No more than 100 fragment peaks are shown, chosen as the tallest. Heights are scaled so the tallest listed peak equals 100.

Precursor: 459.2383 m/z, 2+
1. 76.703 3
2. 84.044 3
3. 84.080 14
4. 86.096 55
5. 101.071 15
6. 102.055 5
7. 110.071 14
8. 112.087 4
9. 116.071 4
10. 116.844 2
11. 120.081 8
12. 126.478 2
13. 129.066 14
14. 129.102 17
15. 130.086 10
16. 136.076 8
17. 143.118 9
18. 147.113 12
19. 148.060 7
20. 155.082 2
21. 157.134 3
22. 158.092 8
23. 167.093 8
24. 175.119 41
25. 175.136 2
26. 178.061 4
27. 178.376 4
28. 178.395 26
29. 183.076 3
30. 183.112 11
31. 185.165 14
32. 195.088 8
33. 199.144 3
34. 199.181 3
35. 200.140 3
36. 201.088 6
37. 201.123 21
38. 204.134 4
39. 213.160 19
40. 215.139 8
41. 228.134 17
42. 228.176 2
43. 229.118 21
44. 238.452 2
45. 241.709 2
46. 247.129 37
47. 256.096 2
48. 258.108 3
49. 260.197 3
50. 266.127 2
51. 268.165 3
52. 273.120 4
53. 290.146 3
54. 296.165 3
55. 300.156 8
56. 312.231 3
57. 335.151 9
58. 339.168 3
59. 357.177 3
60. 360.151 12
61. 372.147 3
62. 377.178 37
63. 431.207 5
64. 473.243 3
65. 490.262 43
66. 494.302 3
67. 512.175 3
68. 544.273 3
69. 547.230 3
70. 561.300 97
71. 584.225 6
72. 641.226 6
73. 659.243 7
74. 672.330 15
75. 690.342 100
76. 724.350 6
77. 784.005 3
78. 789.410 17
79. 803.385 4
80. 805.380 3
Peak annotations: 175.119 is y1 +R | 290.146 is y2 +D | 377.178 is y3 +S | 490.262 is y4 +I | 561.300 is y5 +A | 690.342 is y6 +E | 789.410 is y7 +V | 129.066 is b2 +GA | 228.134 is b3 +V | 357.177 is b4 +E | 158.092 is y1-NH3 | 273.120 is y2-NH3 | 360.151 is y3-NH3 | 544.273 is y5-NH3 | 672.330 is y6-H2O | 339.168 is b4-H2O | 101.071 is a2 | 200.140 is a3 | 183.076 is EA-H2O internal | 183.112 is IS-H2O internal | 201.088 is EA internal | 201.123 is IS internal | 229.118 is VE internal | 300.156 is AVE internal | 84.044 is imm E-H2O | 86.096 is imm L/I | 102.055 is imm E | 112.087 is imm R-NH3
Best candidate: GAVEAISDR
Confidence: 0.99
Next best: none
PTMs: none; Chemical formula: C37H64N12O15; Monoisotopic mass: 916.4614 Da; Explained intensity: 62%; Backbone bonds with an ion: 7 of 8; Observed mass: 916.462 Da; Cleavage: one end was not made by the enzyme; Stretches of unproven order: G1-A2

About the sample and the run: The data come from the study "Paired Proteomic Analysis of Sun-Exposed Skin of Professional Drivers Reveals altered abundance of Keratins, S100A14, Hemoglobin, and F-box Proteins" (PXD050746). Organism of origin: Homo sapiens. Sample details: material: facial skin (microdermabrasion sample). Digested with trypsin. Fragment spectra were generated by HCD and measured on Orbitrap Fusion Lumos.